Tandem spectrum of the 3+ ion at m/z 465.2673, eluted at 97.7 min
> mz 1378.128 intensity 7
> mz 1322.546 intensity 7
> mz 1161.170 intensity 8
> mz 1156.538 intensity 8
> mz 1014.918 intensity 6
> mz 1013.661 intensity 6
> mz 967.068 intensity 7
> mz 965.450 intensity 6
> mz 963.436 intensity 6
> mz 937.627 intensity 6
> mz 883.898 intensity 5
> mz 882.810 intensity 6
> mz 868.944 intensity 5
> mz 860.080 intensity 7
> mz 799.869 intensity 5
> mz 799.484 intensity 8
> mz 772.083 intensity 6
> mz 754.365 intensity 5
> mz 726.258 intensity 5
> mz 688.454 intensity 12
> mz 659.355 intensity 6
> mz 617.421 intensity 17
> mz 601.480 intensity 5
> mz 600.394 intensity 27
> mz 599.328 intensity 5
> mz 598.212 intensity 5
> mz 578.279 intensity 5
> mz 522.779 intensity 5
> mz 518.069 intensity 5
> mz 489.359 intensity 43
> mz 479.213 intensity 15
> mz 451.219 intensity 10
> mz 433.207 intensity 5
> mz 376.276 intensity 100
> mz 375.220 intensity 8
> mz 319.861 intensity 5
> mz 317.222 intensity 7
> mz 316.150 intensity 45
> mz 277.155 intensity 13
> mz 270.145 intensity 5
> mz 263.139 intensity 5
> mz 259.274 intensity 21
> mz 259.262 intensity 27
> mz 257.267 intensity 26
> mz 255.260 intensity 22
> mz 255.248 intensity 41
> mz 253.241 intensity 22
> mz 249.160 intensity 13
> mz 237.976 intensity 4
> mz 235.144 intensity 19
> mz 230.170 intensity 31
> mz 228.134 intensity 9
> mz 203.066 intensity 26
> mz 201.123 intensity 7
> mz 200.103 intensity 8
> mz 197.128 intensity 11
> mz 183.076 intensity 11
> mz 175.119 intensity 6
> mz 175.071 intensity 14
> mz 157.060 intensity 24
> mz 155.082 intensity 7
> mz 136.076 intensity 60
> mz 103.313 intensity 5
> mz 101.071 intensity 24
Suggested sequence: SDLYVQAQIK[+229.1629]
Est. probability: 99%
Formula: C60[13C]4H105N14[15N]O19
Monoisotopic mass: 1392.7816 Da
Matched intensity: 55%
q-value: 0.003
Measured neutral mass: 1392.780 Da
Matched peaks: {"376.276": "y_1+", "136.076": "Imm-Y", "316.150": "b_3+", "489.359": "y_2+", "230.170": "tag ion", "600.394": "y_3-NH3+", "203.066": "b_2+", "101.071": "Imm-Q", "235.144": "int(YV-CO)", "617.421": "y_3+", "479.213": "b_4+", "175.071": "a_2+", "249.160": "int(LY-CO)", "277.155": "int(LY)", "688.454": "y_4+", "451.219": "a_4+", "228.134": "int(VQ)", "200.103": "int(QA)", "799.484": "y_5-NH3+", "263.139": "int(YV)", "578.279": "b_5+"}

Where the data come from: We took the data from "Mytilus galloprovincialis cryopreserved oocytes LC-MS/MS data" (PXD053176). Sample species: Mytilus galloprovincialis. Recorded for this sample: material: oocytes; multiplexed conditions: seawater control, DMSO 1.5 M, ethylene glycol 1.5 M, each cryoprotectant with flash freezing or monitored slow freezing; fraction: 2. For digestion, trypsin was used. The peptides were measured on LTQ Orbitrap Elite.